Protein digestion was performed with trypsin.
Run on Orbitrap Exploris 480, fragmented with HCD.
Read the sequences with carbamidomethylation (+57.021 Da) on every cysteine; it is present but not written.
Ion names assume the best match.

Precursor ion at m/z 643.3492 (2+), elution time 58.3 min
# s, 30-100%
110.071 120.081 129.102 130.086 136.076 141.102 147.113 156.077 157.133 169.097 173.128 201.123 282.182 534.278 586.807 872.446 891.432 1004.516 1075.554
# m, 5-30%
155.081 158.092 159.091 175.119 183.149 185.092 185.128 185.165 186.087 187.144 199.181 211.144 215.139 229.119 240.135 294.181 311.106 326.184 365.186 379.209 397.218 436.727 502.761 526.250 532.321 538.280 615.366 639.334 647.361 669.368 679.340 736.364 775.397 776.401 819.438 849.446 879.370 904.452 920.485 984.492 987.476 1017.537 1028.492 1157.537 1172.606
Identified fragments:
156.077,y1 +H
326.184,y3 +GL
397.218,y4 +A
534.278,y5 +H
647.361,y6 +I
776.401,y7 +E
891.432,y8 +D
1004.516,y9 +L
502.761,y9(2+)
1075.554,y10 +A
538.280,y10(2+)
1172.606,y11 +P
586.807,y11(2+)
211.144,b2 +LP
282.182,b3 +A
639.334,b6 +LDE
1017.537,b10
379.209,y4-H2O
183.149,a2
526.250,internal-PALDE
110.071,imm. H
Best match: LPALDEIHAGLH (confidence 99%)
Formula: C58H92N16O17; Monoisotopic mass: 1284.6826 Da; Error: +0.9 ppm; Bonds covered: 11 of 11; Termini: one end was not made by the enzyme; Residues the ladder does not order: none